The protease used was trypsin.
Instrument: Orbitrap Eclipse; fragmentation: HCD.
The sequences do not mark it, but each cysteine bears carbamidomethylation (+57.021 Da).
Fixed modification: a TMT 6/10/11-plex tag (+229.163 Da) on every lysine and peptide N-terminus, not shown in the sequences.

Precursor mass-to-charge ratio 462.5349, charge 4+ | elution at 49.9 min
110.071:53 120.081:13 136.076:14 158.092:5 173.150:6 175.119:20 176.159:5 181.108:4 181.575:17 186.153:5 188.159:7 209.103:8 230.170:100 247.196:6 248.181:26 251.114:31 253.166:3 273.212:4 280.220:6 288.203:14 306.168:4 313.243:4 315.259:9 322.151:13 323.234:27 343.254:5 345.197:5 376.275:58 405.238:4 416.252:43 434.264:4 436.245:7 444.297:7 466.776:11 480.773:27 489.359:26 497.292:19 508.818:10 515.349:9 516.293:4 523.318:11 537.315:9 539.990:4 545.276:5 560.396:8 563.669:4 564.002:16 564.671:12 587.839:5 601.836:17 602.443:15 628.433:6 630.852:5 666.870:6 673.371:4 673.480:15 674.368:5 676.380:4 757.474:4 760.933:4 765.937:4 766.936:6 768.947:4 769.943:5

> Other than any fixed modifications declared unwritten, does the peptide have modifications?
None.

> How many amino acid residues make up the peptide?
Residues: 9.

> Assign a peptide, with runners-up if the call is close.
- KEDELELRK (99%)

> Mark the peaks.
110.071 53 ?
120.081 13 ?
136.076 14 ?
158.092 5 ?
173.150 6 ?
175.119 20 ?
176.159 5 ?
181.108 4 ?
181.575 17 ?
186.153 5 ?
188.159 7 ?
209.103 8 ?
230.170 100 whole tag
247.196 6 ?
248.181 26 ?
251.114 31 ?
253.166 3 ?
273.212 4 ?
280.220 6 ?
288.203 14 ?
306.168 4 ?
313.243 4 ?
315.259 9 ?
322.151 13 ?
323.234 27 y(3)^2
343.254 5 ?
345.197 5 ?
376.275 58 y(1)
405.238 4 ?
416.252 43 b(3)^2
434.264 4 ?
436.245 7 ?
444.297 7 y(5)^2
466.776 11 ?
480.773 27 b(4)^2
489.359 26 ?
497.292 19 ?
508.818 10 y(6)^2
515.349 9 y(2)-17
516.293 4 ?
523.318 11 ?
537.315 9 b(5)^2
539.990 4 ?
545.276 5 ?
560.396 8 ?
563.669 4 ?
564.002 16 ?
564.671 12 ?
587.839 5 ?
601.836 17 b(6)^2
602.443 15 ?
628.433 6 y(3)-17
630.852 5 y(8)^2
666.870 6 ?
673.371 4 ?
673.480 15 ?
674.368 5 ?
676.380 4 ?
757.474 4 y(4)-17
760.933 4 ?
765.937 4 ?
766.936 6 ?
768.947 4 ?
769.943 5 ?

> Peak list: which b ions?
b3, b4, b5 and b6.

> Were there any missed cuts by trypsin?
Cleavage did not occur after K1 and R8; the total is 2.